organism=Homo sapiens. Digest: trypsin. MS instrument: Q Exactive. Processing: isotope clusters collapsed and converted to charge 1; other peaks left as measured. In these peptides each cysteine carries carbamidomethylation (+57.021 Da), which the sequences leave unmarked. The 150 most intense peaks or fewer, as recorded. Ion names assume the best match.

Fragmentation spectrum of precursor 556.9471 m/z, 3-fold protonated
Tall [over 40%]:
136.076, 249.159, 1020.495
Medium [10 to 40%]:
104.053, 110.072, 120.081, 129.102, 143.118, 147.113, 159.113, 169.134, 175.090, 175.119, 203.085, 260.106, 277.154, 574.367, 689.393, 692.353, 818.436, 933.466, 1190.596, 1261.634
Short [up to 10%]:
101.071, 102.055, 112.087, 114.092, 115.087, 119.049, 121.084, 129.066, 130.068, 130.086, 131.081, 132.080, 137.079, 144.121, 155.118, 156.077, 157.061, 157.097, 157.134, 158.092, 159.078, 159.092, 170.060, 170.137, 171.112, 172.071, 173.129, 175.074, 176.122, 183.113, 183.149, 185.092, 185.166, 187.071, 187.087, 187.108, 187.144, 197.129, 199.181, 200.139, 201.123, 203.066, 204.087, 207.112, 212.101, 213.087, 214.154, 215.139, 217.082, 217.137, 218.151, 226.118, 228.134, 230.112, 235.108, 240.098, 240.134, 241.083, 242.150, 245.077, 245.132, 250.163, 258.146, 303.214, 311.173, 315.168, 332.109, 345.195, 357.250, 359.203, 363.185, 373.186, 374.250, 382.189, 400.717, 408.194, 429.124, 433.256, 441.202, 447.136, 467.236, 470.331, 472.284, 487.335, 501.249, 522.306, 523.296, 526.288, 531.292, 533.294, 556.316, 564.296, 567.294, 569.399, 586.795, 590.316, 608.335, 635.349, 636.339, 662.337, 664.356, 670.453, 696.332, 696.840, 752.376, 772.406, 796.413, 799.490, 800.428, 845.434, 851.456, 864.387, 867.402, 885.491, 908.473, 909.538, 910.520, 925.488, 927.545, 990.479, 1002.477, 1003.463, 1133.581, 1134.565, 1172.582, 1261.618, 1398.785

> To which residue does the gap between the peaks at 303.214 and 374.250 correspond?
They sit 71.036 apart, and that matches alanine (A) (residue mass 71.037).

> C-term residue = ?
Arginine [R].

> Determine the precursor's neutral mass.
1667.819 Da, where the mass equals 3 times (m/z − 1.00728).

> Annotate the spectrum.
| m/z | ion |
|---|---|
| 101.071 | internal AG-CO |
| 102.055 | Imm-E |
| 104.053 | Imm-M |
| 112.087 | Imm-R-NH3 |
| 129.066 | internal AG |
| 136.076 | Imm-Y |
| 137.079 | Imm-Y iso1 |
| 143.118 | internal GI-CO |
| 144.121 | internal GI-CO iso1 |
| 158.092 | y1-NH3 |
| 171.112 | internal GI |
| 173.129 | internal IS-CO |
| 175.090 | internal MA-CO |
| 175.119 | y1 |
| 176.122 | y1 iso1 |
| 183.113 | internal IS-H2O |
| 200.139 | internal AK |
| 201.123 | internal IS |
| 203.066 | internal SD |
| 203.085 | internal MA |
| 204.087 | internal MA iso1 |
| 217.082 | internal DE-CO |
| 217.137 | internal LM-CO |
| 240.134 | internal GIS-H2O |
| 242.150 | internal AGI |
| 245.077 | internal DE |
| 245.132 | internal LM |
| 249.159 | a2 |
| 250.163 | a2 iso1 |
| 258.146 | internal GIS |
| 260.106 | internal MAG |
| 277.154 | b2 |
| 303.214 | y2 |
| 332.109 | internal SDE |
| 374.250 | y3 |
| 400.717 | y7-H2O(2+) |
| 408.194 | b3 |
| 447.136 | internal SDED |
| 467.236 | y8(2+) |
| 487.335 | y4 |
| 567.294 | y10(2+) |
| 574.367 | y5 |
| 586.795 | y11-H2O(2+) |
| 689.393 | y6 |
| 696.840 | y13(2+) |
| 800.428 | y7-H2O |
| 818.436 | y7 |
| 933.466 | y8 |
| 1002.477 | y9-H2O |
| 1003.463 | y9-NH3 |
| 1020.495 | y9 |
| 1133.581 | y10 |
| 1172.582 | y11-H2O |
| 1190.596 | y11 |
| 1261.634 | y12 |

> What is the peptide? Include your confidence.
YLMAGISDEDSLAKR
Estimated probability: 99%
Not ruled out: none found